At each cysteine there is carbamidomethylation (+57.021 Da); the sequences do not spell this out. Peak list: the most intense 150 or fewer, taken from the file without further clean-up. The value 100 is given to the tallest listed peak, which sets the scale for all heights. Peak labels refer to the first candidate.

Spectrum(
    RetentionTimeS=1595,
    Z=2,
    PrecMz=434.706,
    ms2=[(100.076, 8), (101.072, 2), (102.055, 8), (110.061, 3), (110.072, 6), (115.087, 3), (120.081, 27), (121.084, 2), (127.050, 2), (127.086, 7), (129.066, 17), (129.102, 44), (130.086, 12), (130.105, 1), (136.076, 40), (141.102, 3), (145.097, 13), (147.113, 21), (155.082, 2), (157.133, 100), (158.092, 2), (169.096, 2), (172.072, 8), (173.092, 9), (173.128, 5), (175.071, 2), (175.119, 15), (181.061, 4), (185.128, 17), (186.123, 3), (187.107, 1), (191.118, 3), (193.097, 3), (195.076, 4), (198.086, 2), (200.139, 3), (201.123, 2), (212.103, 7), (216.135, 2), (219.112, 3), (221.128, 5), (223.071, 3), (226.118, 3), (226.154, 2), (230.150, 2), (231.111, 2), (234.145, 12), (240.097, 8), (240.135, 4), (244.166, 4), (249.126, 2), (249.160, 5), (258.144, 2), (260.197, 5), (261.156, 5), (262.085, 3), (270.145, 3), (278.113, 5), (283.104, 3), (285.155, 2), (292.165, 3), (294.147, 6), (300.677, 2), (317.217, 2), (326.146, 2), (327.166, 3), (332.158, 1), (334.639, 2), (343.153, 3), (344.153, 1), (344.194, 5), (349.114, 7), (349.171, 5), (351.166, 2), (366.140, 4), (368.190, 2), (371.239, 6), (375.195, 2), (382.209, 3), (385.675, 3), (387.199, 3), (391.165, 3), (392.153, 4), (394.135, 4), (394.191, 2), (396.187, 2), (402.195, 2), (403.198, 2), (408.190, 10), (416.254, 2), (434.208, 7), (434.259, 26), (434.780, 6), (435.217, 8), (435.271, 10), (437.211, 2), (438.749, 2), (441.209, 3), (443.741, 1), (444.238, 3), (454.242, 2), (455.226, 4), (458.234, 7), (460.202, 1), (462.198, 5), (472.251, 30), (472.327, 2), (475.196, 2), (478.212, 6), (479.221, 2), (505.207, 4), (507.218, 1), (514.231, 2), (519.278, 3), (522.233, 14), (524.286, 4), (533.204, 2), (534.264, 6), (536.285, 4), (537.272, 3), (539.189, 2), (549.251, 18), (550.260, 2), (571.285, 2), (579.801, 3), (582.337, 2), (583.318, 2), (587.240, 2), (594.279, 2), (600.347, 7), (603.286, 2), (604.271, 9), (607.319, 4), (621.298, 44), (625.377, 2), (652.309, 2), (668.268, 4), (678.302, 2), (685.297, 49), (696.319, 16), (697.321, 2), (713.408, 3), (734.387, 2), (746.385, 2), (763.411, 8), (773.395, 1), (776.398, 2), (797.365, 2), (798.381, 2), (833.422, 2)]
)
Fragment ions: 147.113 (y(1)), 234.145 (y(2)), 349.171 (y(3)), 478.212 (y(4)), 549.251 (y(5)), 696.319 (y(6)), 797.365 (y(7)), 173.092 (b(2)), 129.102 (y(1)-18), 130.086 (y(1)-17), 216.135 (y(2)-18), 460.202 (y(4)-18), 155.082 (b(2)-18), 145.097 (a(2)), 292.165 (a(3)), 102.055 (imm. E), 120.081 (imm. F), 121.084 (imm. F 13C), 130.105 (y(1)-18 13C), 697.321 (y(6) 13C)
ID: ATFAEDSK
ID confidence: 0.99
Not ruled out: none
PTMs: none; Formula: C37H57N9O15; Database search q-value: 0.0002; Measured neutral mass: 867.397 Da
Apparently also in the isolation window: EQGNIYKPNNK (3+), giving 261.156 (y(2)), 375.195 (y(3)), 472.251 (y(4)), 600.347 (y(5)), 763.411 (y(6))

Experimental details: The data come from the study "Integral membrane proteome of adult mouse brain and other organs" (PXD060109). The sample analysed here came from Mus musculus. Experimental condition: genotype: wild type; material: lung; extract: integral membrane fraction (carbonate-extracted); time: adult. Digested with trypsin.